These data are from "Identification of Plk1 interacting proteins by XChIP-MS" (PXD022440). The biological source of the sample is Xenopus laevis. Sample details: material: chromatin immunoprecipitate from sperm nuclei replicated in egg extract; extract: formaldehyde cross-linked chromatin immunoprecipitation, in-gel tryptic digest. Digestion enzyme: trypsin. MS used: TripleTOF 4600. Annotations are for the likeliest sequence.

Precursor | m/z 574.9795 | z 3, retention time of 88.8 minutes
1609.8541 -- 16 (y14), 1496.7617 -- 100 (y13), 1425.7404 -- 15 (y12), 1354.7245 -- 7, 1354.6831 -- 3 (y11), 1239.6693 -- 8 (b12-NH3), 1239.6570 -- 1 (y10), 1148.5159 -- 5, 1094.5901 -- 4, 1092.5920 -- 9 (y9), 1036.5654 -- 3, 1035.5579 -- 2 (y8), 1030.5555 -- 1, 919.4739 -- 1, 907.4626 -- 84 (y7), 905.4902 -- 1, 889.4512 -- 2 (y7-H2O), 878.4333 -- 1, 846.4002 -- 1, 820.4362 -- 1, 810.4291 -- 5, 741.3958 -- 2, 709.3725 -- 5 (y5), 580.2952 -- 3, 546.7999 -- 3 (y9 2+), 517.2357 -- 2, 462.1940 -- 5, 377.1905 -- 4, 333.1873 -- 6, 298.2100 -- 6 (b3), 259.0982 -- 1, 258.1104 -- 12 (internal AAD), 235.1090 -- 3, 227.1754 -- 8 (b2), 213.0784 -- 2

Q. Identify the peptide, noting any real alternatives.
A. IIAADFGKPTEIYER
How sure: very high, 99%
Not ruled out: -